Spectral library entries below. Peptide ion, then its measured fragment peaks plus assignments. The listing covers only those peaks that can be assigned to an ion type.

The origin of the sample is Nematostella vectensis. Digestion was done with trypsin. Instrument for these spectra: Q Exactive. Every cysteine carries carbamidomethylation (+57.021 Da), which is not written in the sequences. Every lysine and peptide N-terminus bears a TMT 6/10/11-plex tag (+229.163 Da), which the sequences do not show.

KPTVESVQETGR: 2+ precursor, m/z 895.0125
ion 112.09: 5 = immonium R-NH3
ion 158.09: 5 = y1-NH3
ion 175.12: 16 = y1
ion 230.17: 65 = intact tag
ion 333.19: 21 = y3
ion 550.84: 10 = b6²⁺
ion 559.43: 28 = a1
ion 587.43: 82 = b1
ion 664.40: 14 = b8²⁺
ion 776.39: 17 = y7
ion 779.45: 7 = b10²⁺
ion 1013.64: 8 = b5
ion 1100.67: 6 = b6
ion 1184.59: 5 = y11-H2O
ion 1199.74: 14 = b7
ion 1202.60: 100 = y11
ion 1327.79: 6 = b8
ion 1456.84: 25 = b9
Reliability: 99%

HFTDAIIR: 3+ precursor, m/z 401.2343
ion 110.07: 5 = immonium H
ion 112.09: 3 = immonium R-NH3
ion 120.08: 100 = immonium F
ion 158.09: 5 = y1-NH3
ion 175.12: 26 = y1
ion 187.07: 2 = int. DA
ion 199.18: 2 = int. II-CO
ion 217.08: 3 = int. TD
ion 227.17: 2 = int. II
ion 230.17: 27 = intact tag
ion 271.18: 10 = y2-NH3
ion 288.12: 4 = int. TDA
ion 288.20: 13 = y2
ion 339.23: 32 = a1
ion 367.23: 70 = b1
ion 384.26: 2 = y3-NH3
ion 472.32: 24 = y4
ion 486.30: 3 = a2
ion 514.30: 8 = b2
ion 569.34: 6 = y5-H2O
ion 587.35: 20 = y5
ion 597.33: 7 = b3-H2O
ion 615.34: 6 = b3
ion 688.40: 8 = y6
ion 712.36: 6 = b4-H2O
ion 730.37: 11 = b4
ion 801.40: 3 = b5
Reliability: 99%

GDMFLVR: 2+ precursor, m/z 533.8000
ion 104.05: 4 = immonium M
ion 112.09: 8 = immonium R-NH3
ion 120.08: 28 = immonium F
ion 158.09: 17 = y1-NH3
ion 175.12: 100 = y1
ion 185.16: 6 = int. LV-CO
ion 213.16: 5 = int. LV
ion 230.17: 20 = intact tag
ion 257.16: 15 = y2-NH3
ion 274.19: 6 = y2
ion 279.11: 4 = int. MF
ion 287.19: 3 = b1
ion 370.24: 5 = y3-NH3
ion 387.27: 4 = y3
ion 392.20: 5 = int. MFL
ion 402.22: 34 = b2
ion 505.26: 4 = a3
ion 652.33: 20 = a4
ion 665.38: 45 = y5
ion 680.32: 86 = b4
ion 765.41: 16 = a5
ion 780.40: 3 = y6
ion 793.41: 54 = b5
ion 864.48: 4 = a6
ion 892.47: 6 = b6
Reliability: 95%

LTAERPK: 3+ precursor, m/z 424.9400
ion 102.06: 15 = immonium E
ion 112.09: 14 = immonium R-NH3
ion 230.17: 75 = intact tag
ion 315.26: 7 = a1
ion 343.25: 12 = b1
ion 376.27: 30 = y1
ion 444.30: 18 = b2
ion 473.33: 100 = y2
ion 515.34: 27 = b3
ion 612.40: 14 = y3-NH3
ion 629.43: 14 = y3
ion 644.38: 18 = b4
ion 772.48: 12 = a5
ion 800.48: 20 = b5
ion 930.55: 18 = y6
Reliability: 99%

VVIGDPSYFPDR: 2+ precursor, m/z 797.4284
ion 112.09: 3 = immonium R-NH3
ion 120.08: 7 = immonium F
ion 136.08: 10 = immonium Y
ion 175.12: 37 = y1
ion 230.17: 46 = intact tag
ion 301.24: 17 = a1
ion 329.24: 30 = b1
ion 348.15: 3 = int. PSY
ion 370.17: 12 = y3-NH3
ion 387.20: 6 = y3
ion 428.31: 24 = b2
ion 541.39: 10 = b3
ion 598.41: 4 = b4
ion 713.44: 48 = b5
ion 863.40: 5 = y7-H2O
ion 879.51: 3 = b7-H2O
ion 881.41: 100 = y7
ion 897.52: 4 = b7
ion 1053.46: 4 = y9
ion 1060.58: 3 = b8
ion 1166.54: 4 = y10
ion 1265.61: 7 = y11
Reliability: 99%

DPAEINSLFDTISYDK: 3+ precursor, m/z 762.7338
ion 102.05: 6 = immonium E
ion 120.08: 53 = immonium F
ion 136.08: 8 = immonium Y
ion 173.13: 6 = int. SL-CO
ion 184.07: 18 = int. NS-H2O
ion 201.12: 9 = int. SL
ion 202.08: 9 = int. NS
ion 217.08: 15 = int. DT
ion 228.13: 15 = int. IN
ion 230.17: 41 = intact tag
ion 263.10: 13 = int. FD
ion 297.15: 12 = int. INS-H2O
ion 315.16: 6 = int. INS
ion 345.20: 25 = b1
ion 346.14: 16 = int. FDT-H2O
ion 364.15: 10 = int. FDT
ion 376.27: 77 = y1
ion 491.30: 45 = y2
ion 513.28: 19 = b3
ion 614.33: 8 = a4
ion 642.33: 90 = b4
ion 654.36: 40 = y3
ion 741.39: 100 = y4
ion 755.41: 55 = b5
ion 854.48: 15 = y5
ion 869.45: 28 = b6
ion 928.49: 7 = a7
ion 938.47: 74 = b7-H2O
ion 955.53: 8 = y6
ion 956.48: 62 = b7
ion 1041.57: 6 = a8
ion 1051.56: 13 = b8-H2O
ion 1069.57: 21 = b8
ion 1217.62: 9 = y8
ion 1414.70: 6 = b11-H2O
Reliability: 99%